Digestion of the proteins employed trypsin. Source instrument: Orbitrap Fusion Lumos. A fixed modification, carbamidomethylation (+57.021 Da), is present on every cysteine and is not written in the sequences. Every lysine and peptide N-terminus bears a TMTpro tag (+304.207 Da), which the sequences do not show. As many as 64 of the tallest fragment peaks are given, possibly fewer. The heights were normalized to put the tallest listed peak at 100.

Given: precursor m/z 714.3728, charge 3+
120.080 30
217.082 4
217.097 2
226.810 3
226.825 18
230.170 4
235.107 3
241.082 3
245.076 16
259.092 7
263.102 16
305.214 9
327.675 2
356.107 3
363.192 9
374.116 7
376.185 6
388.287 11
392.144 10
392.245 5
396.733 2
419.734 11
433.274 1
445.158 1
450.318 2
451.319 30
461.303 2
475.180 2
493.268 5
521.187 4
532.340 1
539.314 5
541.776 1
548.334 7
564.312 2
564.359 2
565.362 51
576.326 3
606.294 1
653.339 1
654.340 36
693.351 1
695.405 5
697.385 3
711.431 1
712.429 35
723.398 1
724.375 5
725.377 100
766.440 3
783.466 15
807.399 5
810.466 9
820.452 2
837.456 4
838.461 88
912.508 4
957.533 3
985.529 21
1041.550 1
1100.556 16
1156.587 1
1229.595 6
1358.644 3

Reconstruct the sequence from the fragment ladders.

Taking the precursor at m/z 714.3728 with its charge of 3+, we get a neutral mass of 2140.097 Da.

y series, reading in from the C-terminus, initial value water plus a proton (19.018):
y1 451.319: +432.301 = K(+304.21)
y2 565.362: +114.043 = N
y3 712.429: +147.067 = F
y4 783.466: +71.037 = A
y5 912.508: +129.042 = E
y6 1041.550: +129.042 = E
y7 1156.587: +115.037 = D
Last y ion to whole peptide (MH+): 984.52 = a gap, not read here

Stepping through the b ions from the N-terminus, beginning from a proton (1.007):
b1 392.245: +391.238 = S with the terminal +304.21
b2 539.314: +147.069 = F
b3 654.340: +115.026 = D
b4 725.377: +71.037 = A
b5 838.461: +113.084 = L/I
b6 985.529: +147.068 = F
b7 1100.556: +115.027 = D
b8 1229.595: +129.039 = E
b9 1358.644: +129.049 = E

Result: SFDALFDEEAFNK, 2140.097 Da (calculated). The ladders do not distinguish L from I.

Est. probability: 99%
Peak labels: b4 = 725.377; b5 = 838.461; y2 = 565.362; b3 = 654.340; y3 = 712.429; y1 = 451.319; immonium F = 120.080; b6 = 985.529; internal-FD = 263.102; internal-DE = 245.076; b7 = 1100.556; y4 = 783.466; internal-FDE = 392.144; a5 = 810.466; intact tag = 305.214; internal-EE = 259.092; y2-NH3 = 548.334; internal-DEE = 374.116; internal-LFD = 376.185; b8 = 1229.595; b2 = 539.314; b1 = 392.245; y3-NH3 = 695.405; y5 = 912.508; internal-DE-CO = 217.082; internal-FDEE = 521.187; a4 = 697.385; internal-EE-H2O = 241.082; internal-FD-CO = 235.107; internal-DEE-H2O = 356.107; y4-NH3 = 766.440; b9 = 1358.644; a6 = 957.533; b5-H2O = 820.452; y6 = 1041.550; internal-DEEA = 445.158; y7 = 1156.587